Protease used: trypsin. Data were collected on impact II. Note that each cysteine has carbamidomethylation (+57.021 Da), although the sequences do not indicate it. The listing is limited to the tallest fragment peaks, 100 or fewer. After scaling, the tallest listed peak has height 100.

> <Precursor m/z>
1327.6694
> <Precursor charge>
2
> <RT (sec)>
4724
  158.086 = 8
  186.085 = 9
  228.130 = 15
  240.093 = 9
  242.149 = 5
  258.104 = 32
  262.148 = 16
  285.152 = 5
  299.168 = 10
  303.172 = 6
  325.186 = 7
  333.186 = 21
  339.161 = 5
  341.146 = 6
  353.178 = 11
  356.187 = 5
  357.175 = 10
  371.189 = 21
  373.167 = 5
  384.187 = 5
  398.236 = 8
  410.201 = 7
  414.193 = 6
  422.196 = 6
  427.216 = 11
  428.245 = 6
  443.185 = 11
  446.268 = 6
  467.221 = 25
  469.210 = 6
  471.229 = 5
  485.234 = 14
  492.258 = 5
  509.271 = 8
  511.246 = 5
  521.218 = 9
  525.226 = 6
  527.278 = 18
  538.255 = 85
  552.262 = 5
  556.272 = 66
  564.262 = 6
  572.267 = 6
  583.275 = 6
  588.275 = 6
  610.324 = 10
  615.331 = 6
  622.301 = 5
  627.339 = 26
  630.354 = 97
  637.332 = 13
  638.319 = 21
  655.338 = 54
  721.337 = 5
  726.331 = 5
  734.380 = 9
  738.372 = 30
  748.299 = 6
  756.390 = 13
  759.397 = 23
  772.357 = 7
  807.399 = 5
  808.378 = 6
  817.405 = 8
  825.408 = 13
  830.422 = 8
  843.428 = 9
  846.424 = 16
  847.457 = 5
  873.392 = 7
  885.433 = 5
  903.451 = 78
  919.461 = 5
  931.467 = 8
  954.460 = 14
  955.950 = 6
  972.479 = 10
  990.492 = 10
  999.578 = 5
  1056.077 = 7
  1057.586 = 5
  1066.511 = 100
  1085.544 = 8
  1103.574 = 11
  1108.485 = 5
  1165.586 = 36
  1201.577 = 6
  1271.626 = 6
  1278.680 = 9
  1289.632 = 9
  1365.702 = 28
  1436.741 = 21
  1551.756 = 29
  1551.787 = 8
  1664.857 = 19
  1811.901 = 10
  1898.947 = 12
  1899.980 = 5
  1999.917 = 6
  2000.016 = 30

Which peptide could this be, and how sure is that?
{"EQINAVTSFLDASLVYGSEPSLASR": "high, 99%"}

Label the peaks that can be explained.
mz,ion
262.15,y2+
333.19,y3+
446.27,y4+
630.35,y6+
759.40,y7+
846.42,y8+
903.45,y9+
1066.51,y10+
1165.59,y11+
1278.68,y12+
1365.70,y13+
1436.74,y14+
1551.76,y15+
1664.86,y16+
1811.90,y17+
1898.95,y18+
2000.02,y19+
1085.54,y21++
258.10,b2+
371.19,b3+
485.23,b4+
556.27,b5+
655.34,b6+
756.39,b7+
843.43,b8+
990.49,b9+
1103.57,b10+
1289.63,b12+
885.43,y9-H2O+
240.09,b2-H2O+
353.18,b3-H2O+
467.22,b4-H2O+
538.26,b5-H2O+
637.33,b6-H2O+
638.32,b6-NH3+
738.37,b7-H2O+
825.41,b8-H2O+
972.48,b9-H2O+
1201.58,b11-NH3+
1271.63,b12-H2O+
242.15,internal QI
285.15,internal NAV
299.17,internal INA
398.24,internal INAV
427.22,internal EPSL

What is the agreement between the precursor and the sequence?
Calculated m/z: 1327.6690; error: +0.3 ppm.

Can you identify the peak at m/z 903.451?
The peak at m/z 903.451 is y9+: the last 9 residues (GSEPSLASR), charge 1+.

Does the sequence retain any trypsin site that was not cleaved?
Count: 0.

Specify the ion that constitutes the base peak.
m/z 1066.511 is labelled y10+, which refers to the last 10 residues (YGSEPSLASR), charge 1+.